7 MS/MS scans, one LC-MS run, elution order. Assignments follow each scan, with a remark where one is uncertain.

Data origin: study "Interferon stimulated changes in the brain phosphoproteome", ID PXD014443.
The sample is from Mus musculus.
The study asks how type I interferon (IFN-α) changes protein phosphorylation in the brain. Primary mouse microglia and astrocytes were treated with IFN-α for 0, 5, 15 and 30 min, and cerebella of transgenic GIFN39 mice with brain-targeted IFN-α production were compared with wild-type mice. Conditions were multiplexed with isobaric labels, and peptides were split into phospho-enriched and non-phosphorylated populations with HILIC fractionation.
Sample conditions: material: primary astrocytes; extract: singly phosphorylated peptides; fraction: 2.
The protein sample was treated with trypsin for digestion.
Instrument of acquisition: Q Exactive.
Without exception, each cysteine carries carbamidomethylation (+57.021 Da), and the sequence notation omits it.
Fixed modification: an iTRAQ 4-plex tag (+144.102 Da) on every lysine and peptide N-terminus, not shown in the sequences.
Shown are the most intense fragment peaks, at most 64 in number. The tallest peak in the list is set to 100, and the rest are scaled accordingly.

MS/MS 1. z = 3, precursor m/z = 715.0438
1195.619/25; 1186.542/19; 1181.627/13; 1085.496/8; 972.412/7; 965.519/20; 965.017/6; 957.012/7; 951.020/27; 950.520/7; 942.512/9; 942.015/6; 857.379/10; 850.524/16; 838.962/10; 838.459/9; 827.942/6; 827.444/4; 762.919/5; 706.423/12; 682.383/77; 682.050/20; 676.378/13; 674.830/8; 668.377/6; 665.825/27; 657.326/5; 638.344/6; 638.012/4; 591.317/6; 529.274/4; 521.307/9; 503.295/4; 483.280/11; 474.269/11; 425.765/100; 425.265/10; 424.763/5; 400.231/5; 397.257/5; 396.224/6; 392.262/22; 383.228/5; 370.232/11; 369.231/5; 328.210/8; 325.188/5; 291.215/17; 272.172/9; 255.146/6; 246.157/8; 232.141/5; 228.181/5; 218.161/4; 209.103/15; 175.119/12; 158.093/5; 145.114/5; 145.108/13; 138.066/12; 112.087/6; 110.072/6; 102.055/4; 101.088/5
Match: SRPLNAVS(ph)Q(deam)DGKETK
Reliability: tentative
Not ruled out: SRPLN(deam)AVS(ph)QDGKETK, speculative
Neutral mass: 2142.110 Da
Annotated peaks (first sequence): 102.06: Imm-E | 112.09: Imm-R-17 | 145.11: cleaved tag | 232.14: b1 | 291.22: y1 | 325.19: internal-PLN | 370.23: b2-18 | 383.23: b6-18^2 | 392.26: y2 | 396.22: internal-PLNA | 397.26: y4^2 | 425.77: y5^2 | 474.27: y6-18^2 | 483.28: y6^2 | 503.30: y3-18 | 521.31: y3 | 682.38: prec-98^3 | 762.92: b12-98^2 | 827.44: b13-98^2 | 827.94: b13-98^2 iso1 | 850.52: y5 | 1195.62: b10-98

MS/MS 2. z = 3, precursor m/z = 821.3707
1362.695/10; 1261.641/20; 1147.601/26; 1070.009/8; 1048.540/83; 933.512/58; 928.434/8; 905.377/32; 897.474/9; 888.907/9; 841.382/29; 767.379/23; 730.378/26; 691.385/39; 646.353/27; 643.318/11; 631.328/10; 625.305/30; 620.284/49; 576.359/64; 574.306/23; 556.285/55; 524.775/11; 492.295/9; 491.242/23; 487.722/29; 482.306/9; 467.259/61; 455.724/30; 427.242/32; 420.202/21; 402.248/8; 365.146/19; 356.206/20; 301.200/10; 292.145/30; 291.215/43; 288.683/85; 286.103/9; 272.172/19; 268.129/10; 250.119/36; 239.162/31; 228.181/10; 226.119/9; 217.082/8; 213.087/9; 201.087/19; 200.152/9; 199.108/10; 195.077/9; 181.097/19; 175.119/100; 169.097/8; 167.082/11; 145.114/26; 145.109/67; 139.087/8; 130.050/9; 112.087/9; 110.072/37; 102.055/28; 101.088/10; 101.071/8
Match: M(ox)QAES(ph)Q(deam)SPTNVDLEDKER
Reliability: fair
Not ruled out: M(ox)QAES(ph)QSPTNVDLEDKER at M+1, speculative
A deamidated peptide is hard to tell from a heavier isotope of the unmodified one.
Organism: Mus musculus | Neutral mass: 2461.090 Da
Annotated peaks (first sequence): 101.07: Imm-Q | 102.06: Imm-E | 112.09: Imm-R-17 | 145.11: cleaved tag | 175.12: y1 | 181.10: internal-PT-18 | 199.11: internal-PT | 201.09: internal-AE | 217.08: internal-Q(deam)S | 288.68: y3^2 | 292.15: b1 | 356.21: b2-64 | 402.25: internal-KE | 420.20: b2 | 427.24: b3-64 | 467.26: y6^2 | 491.24: b3 | 524.78: y7^2 | 556.29: b4-64 | 574.31: y8^2 | 576.36: y3 | 620.28: b4 | 631.33: y9^2 | 691.39: y4 | 730.38: y11^2 | 905.38: b7-98 | 933.51: y6 | 1048.54: y7 | 1147.60: y8 | 1261.64: y9 | 1362.70: y10

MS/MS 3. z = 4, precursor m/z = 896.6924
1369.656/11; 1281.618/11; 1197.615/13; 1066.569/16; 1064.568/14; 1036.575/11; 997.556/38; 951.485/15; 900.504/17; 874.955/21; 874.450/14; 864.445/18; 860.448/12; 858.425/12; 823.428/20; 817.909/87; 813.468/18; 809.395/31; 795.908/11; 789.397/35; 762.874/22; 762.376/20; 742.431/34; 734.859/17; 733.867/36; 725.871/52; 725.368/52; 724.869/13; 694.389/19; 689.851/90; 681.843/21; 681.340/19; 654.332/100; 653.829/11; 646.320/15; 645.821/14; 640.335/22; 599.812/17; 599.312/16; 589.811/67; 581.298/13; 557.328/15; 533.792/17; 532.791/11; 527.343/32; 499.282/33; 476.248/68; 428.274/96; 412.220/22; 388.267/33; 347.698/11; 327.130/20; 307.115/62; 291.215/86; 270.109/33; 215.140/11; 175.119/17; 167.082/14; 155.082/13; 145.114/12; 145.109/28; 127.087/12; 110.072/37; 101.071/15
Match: RQQHEQLNEAAQGILTGPGDMS(ph)PSASQVHK at M+1
Reliability: firm
Mods: phosphorylation on S22 | Organism: Mus musculus | Neutral mass: 3582.740 Da (M+1 peak)
Annotated peaks: 101.07: Imm-Q | 110.07: Imm-H | 127.09: internal-GP-28 | 145.11: cleaved tag | 155.08: internal-GP | 215.14: b2^2 | 270.11: internal-PGD | 291.22: y1 | 327.13: internal-GPGD | 347.70: b4^2 | 412.22: b5^2 | 428.27: y2 | 476.25: b6^2 | 499.28: y8^2 | 527.34: y3 | 532.79: b7^2 | 533.79: y9-98^2 | 557.33: b3 | 581.30: b8-17^2 | 589.81: b8^2 | 599.31: y10-98^2 | 599.81: y10-98^2 iso1 | 645.82: b9-17^2 | 646.32: b9-17^2 iso1 | 654.33: b9^2 | 681.34: b10-17^2 | 681.84: b10-17^2 iso1 | 689.85: b10^2 | 694.39: b4 | 725.37: b11^2 | 725.87: b11^2 iso1 | 733.87: y13-98^2 | 742.43: y5 | 762.38: y14-98^2 | 762.87: y14-98^2 iso1 | 789.40: b12^2 | 809.40: b13-17^2 | 813.47: y6 | 817.91: b13^2 | 823.43: b5 | 874.45: b14^2 | 874.96: b14^2 iso1 | 900.50: y7 | 951.49: b6 | 997.56: y8 | 1036.58: a7 | 1064.57: b7 | 1066.57: y9-98 | 1197.62: y10-98 | 1369.66: y12-98

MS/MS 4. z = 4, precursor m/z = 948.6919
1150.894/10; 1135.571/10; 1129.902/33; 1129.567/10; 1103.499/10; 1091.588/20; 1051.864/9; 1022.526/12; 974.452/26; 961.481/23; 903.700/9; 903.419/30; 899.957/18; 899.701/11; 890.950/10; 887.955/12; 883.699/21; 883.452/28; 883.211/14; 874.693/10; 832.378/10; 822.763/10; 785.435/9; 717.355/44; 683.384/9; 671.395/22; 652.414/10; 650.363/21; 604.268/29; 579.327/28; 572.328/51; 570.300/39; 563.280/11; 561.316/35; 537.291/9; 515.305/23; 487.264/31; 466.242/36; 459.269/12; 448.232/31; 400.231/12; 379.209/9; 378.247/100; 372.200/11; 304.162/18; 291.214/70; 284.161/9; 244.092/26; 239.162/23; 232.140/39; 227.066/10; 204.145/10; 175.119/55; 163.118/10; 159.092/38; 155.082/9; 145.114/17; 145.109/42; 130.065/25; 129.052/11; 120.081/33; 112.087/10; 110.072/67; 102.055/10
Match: SFSLAS(ph)SGNS(ph)PISQRRPSQNAM(ox)SFFNVGHSK at M+2
Reliability: speculative
Not ruled out: SFSLASS(ph)GNS(ph)PISQRRPSQNAM(ox)SFFNVGHSK at M+2, speculative; SFSLAS(ph)S(ph)GNSPISQRRPSQNAM(ox)SFFNVGHSK at M+2, speculative; SFSLAS(ph)SGNSPISQRRPS(ph)QNAM(ox)SFFNVGHSK at M+2, speculative
These differ only in where the modification sits.
Neutral mass: 3790.738 Da (M+2 peak)
Annotated peaks (first sequence): 110.07: Imm-H | 112.09: Imm-R-17 | 120.08: Imm-F | 145.11: cleaved tag | 204.15: a1 | 232.14: b1 | 291.21: y1 | 372.20: internal-SQR | 378.25: y2 | 379.21: b2 | 448.23: b3-18 | 466.24: b3 | 515.31: y3 | 561.32: b4-18 | 572.33: y4 | 579.33: b4 | 650.36: b5 | 671.40: y5 | 785.44: y6

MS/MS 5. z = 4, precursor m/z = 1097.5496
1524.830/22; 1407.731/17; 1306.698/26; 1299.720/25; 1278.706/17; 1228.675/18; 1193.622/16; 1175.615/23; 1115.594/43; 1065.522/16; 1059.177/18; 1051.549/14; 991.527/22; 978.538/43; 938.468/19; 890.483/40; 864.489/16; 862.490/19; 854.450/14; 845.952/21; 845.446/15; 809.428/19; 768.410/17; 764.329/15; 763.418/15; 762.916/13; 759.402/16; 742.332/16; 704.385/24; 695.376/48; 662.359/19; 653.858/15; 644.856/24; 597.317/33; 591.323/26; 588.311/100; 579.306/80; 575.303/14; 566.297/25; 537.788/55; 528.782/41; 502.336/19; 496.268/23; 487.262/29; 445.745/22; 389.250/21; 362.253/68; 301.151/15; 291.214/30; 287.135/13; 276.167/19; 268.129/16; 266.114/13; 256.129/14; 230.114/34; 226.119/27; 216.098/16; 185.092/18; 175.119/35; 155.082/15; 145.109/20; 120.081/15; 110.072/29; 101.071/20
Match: RTNTSSVTTTITQATATANTANTENS(ph)PQALHNSQFLLTR at M+1
Reliability: tentative
Not ruled out: RTNTSSVTTTIT(ph)QATATANTANTENSPQALHNSQFLLTR at M+1, speculative; RTNTSSVTTTITQATATANT(ph)ANTENSPQALHNSQFLLTR at M+1, speculative; RTNTSSVTTTITQAT(ph)ATANTANTENSPQALHNSQFLLTR at M+1, speculative
These differ only in where the modification sits.
Neutral mass: 4386.169 Da (M+1 peak)
Annotated peaks (first sequence): 101.07: Imm-Q | 110.07: Imm-H | 120.08: Imm-F | 145.11: cleaved tag | 175.12: y1 | 216.10: internal-TN | 226.12: internal-PQ | 230.11: internal-TQ | 276.17: y2 | 287.14: internal-TAN | 301.15: internal-TQA | 389.25: y3 | 445.75: b7^2 | 487.26: b8-18^2 | 496.27: b8^2 | 502.34: y4 | 537.79: b9-18^2 | 588.31: b10-18^2 | 597.32: b10^2 | 644.86: b11-18^2 | 653.86: b11^2 | 695.38: b12-18^2 | 704.39: b5 | 759.40: b13-18^2 | 762.92: y13^2 | 763.42: y13^2 iso1 | 768.41: b13^2 | 845.45: b15-18^2 | 845.95: b15-18^2 iso1 | 854.45: b15^2 | 862.49: a7 | 864.49: y7 | 890.48: b7 | 978.54: y8 | 991.53: b8 | 1115.59: y9 | 1175.62: b10-18 | 1193.62: b10 | 1228.68: y10 | 1278.71: a11 | 1299.72: y11 | 1306.70: b11 | 1524.83: y13

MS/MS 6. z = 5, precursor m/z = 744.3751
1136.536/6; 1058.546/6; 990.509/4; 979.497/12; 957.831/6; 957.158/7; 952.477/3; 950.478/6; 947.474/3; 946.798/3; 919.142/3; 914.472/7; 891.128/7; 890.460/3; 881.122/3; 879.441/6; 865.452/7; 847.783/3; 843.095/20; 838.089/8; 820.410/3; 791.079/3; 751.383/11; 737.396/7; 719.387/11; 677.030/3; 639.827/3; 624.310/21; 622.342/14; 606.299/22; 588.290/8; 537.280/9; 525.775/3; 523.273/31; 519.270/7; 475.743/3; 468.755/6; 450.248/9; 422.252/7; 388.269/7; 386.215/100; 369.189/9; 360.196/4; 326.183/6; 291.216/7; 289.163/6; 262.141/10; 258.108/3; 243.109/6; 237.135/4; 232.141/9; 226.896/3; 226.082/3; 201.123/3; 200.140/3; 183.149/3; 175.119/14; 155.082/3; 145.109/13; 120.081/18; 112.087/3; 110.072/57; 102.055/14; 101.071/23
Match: SAFSSLQNIPESLRRQS(ph)NVELGEAQEVHPGGR at M+1
Reliability: tentative
Not ruled out: SAFSSLQNIPES(ph)LRRQSNVELGEAQEVHPGGR at M+1, tentative
These differ only in where the modification sits.
Organism: Mus musculus | Neutral mass: 3716.839 Da (M+1 peak)
Annotated peaks (first sequence): 101.07: Imm-Q | 102.06: Imm-E | 110.07: Imm-H | 112.09: Imm-R-17 | 120.08: Imm-F | 145.11: cleaved tag | 155.08: internal-PG | 175.12: y1 | 201.12: internal-SL | 232.14: b1 | 237.14: internal-VH | 243.11: internal-QN | 258.11: internal-QE | 262.14: y5^2 | 289.16: y3 | 369.19: y4-17 | 386.22: y4 | 422.25: a3 | 450.25: b3 | 475.74: y9^2 | 519.27: b4-18 | 523.27: y5 | 537.28: b4 | 606.30: b5-18 | 622.34: y6 | 624.31: b5 | 719.39: b6-18 | 737.40: b6 | 751.38: y7 | 865.45: b7 | 879.44: y8 | 946.80: b24^3 | 950.48: y9 | 979.50: b8 | 1136.54: y11

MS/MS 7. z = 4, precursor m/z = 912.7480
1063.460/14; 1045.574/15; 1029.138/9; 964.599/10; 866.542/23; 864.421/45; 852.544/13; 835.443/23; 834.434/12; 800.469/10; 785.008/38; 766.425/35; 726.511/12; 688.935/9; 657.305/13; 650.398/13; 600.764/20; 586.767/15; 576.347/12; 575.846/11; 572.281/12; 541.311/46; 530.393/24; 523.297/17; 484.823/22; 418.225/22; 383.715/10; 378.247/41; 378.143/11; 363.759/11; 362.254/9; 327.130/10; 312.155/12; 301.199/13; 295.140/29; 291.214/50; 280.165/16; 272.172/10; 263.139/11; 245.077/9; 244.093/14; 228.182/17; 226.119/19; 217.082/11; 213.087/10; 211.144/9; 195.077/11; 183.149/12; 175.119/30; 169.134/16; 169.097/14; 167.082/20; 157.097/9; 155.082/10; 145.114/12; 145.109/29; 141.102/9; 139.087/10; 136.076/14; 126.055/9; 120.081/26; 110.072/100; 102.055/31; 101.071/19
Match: KLPVLETNLKYPVQSEGSSPLS(ph)PQYSK at M+2
Reliability: good
Not ruled out: KLPVLETNLKYPVQ(deam)SEGSSPLS(ph)PQYSK at M+1, speculative
A deamidated peptide is hard to tell from a heavier isotope of the unmodified one.
Mods: phosphorylation on S22 | Organism: Mus musculus | Neutral mass: 3646.963 Da (M+2 peak)
Annotated peaks (first sequence): 101.07: Imm-Q | 102.06: Imm-E | 136.08: Imm-Y | 145.11: cleaved tag | 291.21: y1 | 363.76: b4^2 | 378.14: internal-PLS(ph) | 378.25: y2 | 383.72: y5^2 | 418.23: y6-98^2 | 484.82: b6^2 | 523.30: y3-18 | 530.39: b2 | 541.31: y3 | 572.28: y8^2 | 726.51: b4 | 766.43: y5 | 785.01: b10^2 | 835.44: y6-98 | 866.54: b11^2 | 964.60: b13^2 | 1045.57: y8-98